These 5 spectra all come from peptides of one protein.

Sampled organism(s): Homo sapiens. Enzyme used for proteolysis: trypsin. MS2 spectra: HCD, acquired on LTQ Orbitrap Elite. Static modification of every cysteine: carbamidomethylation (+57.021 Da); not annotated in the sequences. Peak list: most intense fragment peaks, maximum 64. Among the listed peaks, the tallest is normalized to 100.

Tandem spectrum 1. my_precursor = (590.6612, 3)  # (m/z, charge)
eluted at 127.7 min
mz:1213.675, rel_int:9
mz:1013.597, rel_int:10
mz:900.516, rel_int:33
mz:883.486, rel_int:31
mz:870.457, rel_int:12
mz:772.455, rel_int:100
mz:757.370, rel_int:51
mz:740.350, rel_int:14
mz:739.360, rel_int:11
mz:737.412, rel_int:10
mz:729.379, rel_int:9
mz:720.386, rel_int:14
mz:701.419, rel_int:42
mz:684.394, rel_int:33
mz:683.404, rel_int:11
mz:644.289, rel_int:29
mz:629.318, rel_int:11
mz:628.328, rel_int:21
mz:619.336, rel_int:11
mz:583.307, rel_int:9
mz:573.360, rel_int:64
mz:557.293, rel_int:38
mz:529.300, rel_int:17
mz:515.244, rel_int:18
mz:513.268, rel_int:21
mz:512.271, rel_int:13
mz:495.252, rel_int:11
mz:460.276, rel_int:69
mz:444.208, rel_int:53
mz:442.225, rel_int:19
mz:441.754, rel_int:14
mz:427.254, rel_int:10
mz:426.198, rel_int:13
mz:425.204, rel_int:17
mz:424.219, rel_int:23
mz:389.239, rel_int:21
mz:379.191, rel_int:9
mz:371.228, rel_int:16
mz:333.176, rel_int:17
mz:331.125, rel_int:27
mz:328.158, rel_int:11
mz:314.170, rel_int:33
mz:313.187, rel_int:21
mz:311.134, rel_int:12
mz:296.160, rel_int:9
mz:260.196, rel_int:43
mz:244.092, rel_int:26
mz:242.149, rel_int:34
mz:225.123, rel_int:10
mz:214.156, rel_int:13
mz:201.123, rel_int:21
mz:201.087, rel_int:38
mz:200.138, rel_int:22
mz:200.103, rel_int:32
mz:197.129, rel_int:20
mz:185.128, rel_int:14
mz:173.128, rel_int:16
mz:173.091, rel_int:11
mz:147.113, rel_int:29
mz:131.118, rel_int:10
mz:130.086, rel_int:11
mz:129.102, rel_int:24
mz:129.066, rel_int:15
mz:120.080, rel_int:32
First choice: LSDQIAELQAQIAELK
How sure: confident, 99%
Close rivals: none in contention
Labelled peaks:
m/z 129.102: y1-H2O+
m/z 130.086: y1-NH3+
m/z 147.113: y1+
m/z 173.091: int(AE-CO)
m/z 173.128: a2+
m/z 185.128: int(IA)
m/z 200.103: int(QA)
m/z 201.087: int(AE)
m/z 201.123: b2+
m/z 214.156: int(QI-CO)
m/z 242.149: int(QI)
m/z 244.092: int(DQ)
m/z 260.196: y2+
m/z 296.160: int(IAE-H2O)
m/z 313.187: int(QIA)
m/z 314.170: int(IAE)
m/z 331.125: int(SDQ)
m/z 371.228: y3-H2O+
m/z 389.239: y3+
m/z 426.198: b4-H2O+
m/z 427.254: int(IAEL)
m/z 441.754: y8-H2O++
m/z 444.208: b4+
m/z 460.276: y4+
m/z 529.300: a5+
m/z 557.293: b5+
m/z 573.360: y5+
m/z 628.328: b6+
m/z 683.404: y6-H2O+
m/z 684.394: y6-NH3+
m/z 701.419: y6+
m/z 729.379: a7+
m/z 739.360: b7-H2O+
m/z 740.350: b7-NH3+
m/z 757.370: b7+
m/z 772.455: y7+
m/z 870.457: b8+
m/z 883.486: y8-NH3+
m/z 900.516: y8+
m/z 1013.597: y9+
m/z 1213.675: y11+

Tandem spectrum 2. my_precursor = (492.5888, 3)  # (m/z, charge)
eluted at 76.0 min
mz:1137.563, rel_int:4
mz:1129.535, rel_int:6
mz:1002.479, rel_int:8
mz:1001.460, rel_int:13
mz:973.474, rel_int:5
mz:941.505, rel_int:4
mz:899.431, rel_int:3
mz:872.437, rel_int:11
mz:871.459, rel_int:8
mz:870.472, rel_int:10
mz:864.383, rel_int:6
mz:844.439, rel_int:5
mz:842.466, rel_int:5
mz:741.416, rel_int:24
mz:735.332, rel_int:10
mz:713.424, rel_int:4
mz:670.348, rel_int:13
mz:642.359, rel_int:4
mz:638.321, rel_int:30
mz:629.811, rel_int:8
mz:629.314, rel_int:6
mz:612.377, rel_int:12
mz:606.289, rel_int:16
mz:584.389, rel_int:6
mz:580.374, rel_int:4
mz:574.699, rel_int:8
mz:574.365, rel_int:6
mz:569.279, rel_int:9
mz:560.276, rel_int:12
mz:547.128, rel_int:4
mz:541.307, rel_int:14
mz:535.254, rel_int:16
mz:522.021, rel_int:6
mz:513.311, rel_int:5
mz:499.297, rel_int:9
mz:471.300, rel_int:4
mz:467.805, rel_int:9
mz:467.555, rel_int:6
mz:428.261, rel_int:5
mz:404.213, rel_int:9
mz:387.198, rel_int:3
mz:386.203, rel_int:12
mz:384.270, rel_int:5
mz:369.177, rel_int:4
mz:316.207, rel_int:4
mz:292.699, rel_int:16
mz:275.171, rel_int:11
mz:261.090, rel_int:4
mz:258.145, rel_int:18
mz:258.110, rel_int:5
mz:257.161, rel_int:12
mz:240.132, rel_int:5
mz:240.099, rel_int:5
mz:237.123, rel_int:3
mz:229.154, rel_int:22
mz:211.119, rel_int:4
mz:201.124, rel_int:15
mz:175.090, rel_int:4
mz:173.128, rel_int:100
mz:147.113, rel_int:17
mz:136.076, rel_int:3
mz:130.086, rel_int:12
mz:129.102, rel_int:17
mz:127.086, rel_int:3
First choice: SLARALEEAMEQK
How sure: confident, 99%
Close rivals: none in contention
Labelled peaks:
m/z 129.102: y1-H2O+
m/z 130.086: y1-NH3+
m/z 147.113: y1+
m/z 173.128: a2+
m/z 201.124: b2+
m/z 240.099: int(EQ-H2O)
m/z 257.161: y2-H2O+
m/z 258.110: int(EQ)
m/z 258.145: y2-NH3+
m/z 261.090: int(ME)
m/z 275.171: y2+
m/z 386.203: y3-H2O+
m/z 404.213: y3+
m/z 428.261: b4+
m/z 471.300: a5+
m/z 499.297: b5+
m/z 535.254: y4+
m/z 584.389: a6+
m/z 606.289: y5+
m/z 612.377: b6+
m/z 629.314: y11-H2O++
m/z 629.811: y11-NH3++
m/z 638.321: y11++
m/z 735.332: y6+
m/z 741.416: b7+
m/z 842.466: a8+
m/z 864.383: y7+
m/z 870.472: b8+
m/z 941.505: b9+

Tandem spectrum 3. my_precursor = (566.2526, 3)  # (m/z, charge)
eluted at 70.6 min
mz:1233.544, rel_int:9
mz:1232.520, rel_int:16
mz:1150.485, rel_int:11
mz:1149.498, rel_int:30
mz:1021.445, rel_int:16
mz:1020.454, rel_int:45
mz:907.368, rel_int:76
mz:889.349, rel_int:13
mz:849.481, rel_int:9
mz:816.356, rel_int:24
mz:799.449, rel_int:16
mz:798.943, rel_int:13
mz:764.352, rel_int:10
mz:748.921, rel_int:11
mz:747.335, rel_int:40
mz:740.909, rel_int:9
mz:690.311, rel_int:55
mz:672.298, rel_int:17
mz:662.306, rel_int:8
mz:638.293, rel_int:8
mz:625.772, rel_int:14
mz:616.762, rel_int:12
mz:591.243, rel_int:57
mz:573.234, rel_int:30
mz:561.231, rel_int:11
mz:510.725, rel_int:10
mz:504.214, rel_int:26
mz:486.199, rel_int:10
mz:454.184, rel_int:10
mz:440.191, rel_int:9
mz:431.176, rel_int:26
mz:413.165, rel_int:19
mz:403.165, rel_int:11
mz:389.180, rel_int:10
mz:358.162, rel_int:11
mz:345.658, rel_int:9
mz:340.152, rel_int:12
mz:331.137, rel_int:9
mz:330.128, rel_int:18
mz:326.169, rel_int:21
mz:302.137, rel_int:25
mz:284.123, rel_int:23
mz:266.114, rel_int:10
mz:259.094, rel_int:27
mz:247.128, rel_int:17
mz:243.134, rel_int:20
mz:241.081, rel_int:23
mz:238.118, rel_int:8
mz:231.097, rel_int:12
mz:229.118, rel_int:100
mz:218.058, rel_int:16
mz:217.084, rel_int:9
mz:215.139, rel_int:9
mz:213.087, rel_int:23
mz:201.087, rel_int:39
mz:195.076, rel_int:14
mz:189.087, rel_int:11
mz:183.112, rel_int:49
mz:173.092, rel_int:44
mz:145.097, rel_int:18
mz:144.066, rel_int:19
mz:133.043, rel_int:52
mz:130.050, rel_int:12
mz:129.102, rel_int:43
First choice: KMEDSVGCLETAEEV
How sure: confident, 99%
Close rivals: none in contention
Labelled peaks:
m/z 133.043: immonium C(cam)
m/z 145.097: int(TA-CO)
m/z 173.092: int(TA)
m/z 201.087: int(AE)
m/z 213.087: int(ET-H2O)
m/z 215.139: int(LE-CO)
m/z 218.058: int(GC)
m/z 229.118: y2-H2O+
m/z 231.097: int(ET)
m/z 241.081: int(EE-H2O)
m/z 243.134: int(LE)
m/z 247.128: y2+
m/z 259.094: int(EE)
m/z 284.123: int(DSV-H2O)
m/z 302.137: int(DSV)
m/z 330.128: int(AEE)
m/z 345.658: b6++
m/z 358.162: y3-H2O+
m/z 389.180: b3+
m/z 403.165: int(CLE)
m/z 431.176: int(EDSV)
m/z 454.184: b8++
m/z 486.199: b4-H2O+
m/z 504.214: b4+
m/z 510.725: b9++
m/z 573.234: b5-H2O+
m/z 591.243: b5+
m/z 616.762: b11-H2O++
m/z 625.772: b11++
m/z 672.298: b6-H2O+
m/z 690.311: b6+
m/z 747.335: b7+
m/z 889.349: b8-H2O+
m/z 907.368: b8+
m/z 1020.454: b9+
m/z 1149.498: b10+
m/z 1232.520: b11-H2O+

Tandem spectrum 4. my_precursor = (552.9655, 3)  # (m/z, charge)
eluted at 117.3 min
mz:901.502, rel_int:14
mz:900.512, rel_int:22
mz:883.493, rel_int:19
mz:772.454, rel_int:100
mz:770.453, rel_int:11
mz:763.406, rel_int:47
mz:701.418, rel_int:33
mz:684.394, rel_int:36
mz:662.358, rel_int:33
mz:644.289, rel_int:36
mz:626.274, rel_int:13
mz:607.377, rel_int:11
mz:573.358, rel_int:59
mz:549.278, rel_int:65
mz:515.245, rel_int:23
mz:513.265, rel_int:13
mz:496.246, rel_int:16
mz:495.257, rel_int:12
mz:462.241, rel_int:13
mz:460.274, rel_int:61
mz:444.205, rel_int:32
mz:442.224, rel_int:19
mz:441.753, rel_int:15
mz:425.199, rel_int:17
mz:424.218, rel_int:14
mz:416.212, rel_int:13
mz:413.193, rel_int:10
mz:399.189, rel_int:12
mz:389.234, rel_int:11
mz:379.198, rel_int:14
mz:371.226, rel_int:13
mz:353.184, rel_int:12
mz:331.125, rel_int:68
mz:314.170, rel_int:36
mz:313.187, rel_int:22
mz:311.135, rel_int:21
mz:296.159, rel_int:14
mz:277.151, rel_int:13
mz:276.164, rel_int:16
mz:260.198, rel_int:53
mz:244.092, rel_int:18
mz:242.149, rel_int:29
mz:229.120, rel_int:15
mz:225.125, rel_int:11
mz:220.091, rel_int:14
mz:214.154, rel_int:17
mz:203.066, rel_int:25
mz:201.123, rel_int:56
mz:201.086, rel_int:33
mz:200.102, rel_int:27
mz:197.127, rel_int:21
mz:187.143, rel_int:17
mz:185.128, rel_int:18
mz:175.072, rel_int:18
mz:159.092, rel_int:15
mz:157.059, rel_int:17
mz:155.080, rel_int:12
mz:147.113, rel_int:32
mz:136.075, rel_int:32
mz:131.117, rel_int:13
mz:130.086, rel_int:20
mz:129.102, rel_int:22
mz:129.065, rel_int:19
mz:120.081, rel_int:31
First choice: SDQIAELQAQIAELK
How sure: confident, 99%
Close rivals: none in contention
Labelled peaks:
m/z 129.102: y1-H2O+
m/z 130.086: y1-NH3+
m/z 147.113: y1+
m/z 175.072: a2+
m/z 185.128: int(IA)
m/z 200.102: int(QA)
m/z 201.086: int(AE)
m/z 203.066: b2+
m/z 214.154: int(QI-CO)
m/z 242.149: int(QI)
m/z 244.092: int(DQ)
m/z 260.198: y2+
m/z 296.159: int(IAE-H2O)
m/z 313.187: int(QIA)
m/z 314.170: int(IAE)
m/z 331.125: b3+
m/z 371.226: y3-H2O+
m/z 389.234: y3+
m/z 416.212: a4+
m/z 441.753: y8-H2O++
m/z 444.205: b4+
m/z 460.274: y4+
m/z 515.245: b5+
m/z 573.358: y5+
m/z 626.274: b6-H2O+
m/z 644.289: b6+
m/z 684.394: y6-NH3+
m/z 701.418: y6+
m/z 772.454: y7+
m/z 883.493: y8-NH3+
m/z 900.512: y8+

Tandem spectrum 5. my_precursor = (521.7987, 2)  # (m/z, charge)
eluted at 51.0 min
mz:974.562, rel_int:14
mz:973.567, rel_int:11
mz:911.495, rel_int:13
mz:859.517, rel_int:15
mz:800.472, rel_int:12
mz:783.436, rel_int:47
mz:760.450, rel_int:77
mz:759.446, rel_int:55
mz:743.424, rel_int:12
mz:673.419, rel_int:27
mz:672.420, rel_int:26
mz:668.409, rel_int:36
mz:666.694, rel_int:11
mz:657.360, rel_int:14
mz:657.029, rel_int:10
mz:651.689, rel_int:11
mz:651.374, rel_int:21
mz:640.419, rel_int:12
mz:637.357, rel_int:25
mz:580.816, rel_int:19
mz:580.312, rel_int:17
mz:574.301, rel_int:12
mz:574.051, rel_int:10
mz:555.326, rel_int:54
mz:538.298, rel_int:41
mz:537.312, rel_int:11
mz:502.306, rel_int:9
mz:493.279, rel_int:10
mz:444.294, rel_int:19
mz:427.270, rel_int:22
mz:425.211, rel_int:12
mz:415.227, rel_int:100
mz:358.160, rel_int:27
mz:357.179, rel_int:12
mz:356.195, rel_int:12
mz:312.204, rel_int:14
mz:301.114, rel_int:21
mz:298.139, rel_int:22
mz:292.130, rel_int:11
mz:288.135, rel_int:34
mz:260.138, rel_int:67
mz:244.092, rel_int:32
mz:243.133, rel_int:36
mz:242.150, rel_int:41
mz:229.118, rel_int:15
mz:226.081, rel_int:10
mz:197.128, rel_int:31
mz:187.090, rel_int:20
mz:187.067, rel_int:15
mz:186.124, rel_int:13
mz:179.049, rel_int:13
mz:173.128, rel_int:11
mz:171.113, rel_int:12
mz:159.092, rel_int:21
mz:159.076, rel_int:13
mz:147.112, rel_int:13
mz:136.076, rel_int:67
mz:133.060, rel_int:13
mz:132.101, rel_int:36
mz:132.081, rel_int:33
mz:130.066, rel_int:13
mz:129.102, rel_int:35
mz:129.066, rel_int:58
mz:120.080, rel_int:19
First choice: KANLQIDQI
How sure: confident, 99%
Close rivals: none in contention
Labelled peaks:
m/z 132.101: y1+
m/z 242.150: y2-H2O+
m/z 243.133: y2-NH3+
m/z 356.195: int(NLQ)
m/z 357.179: y3-H2O+
m/z 358.160: y3-NH3+
m/z 427.270: b4+
m/z 537.312: b5-H2O+
m/z 538.298: b5-NH3+
m/z 555.326: b5+
m/z 668.409: b6+
m/z 783.436: b7+
m/z 911.495: b8+

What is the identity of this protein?
Myosin-9 (MYH9, P35579).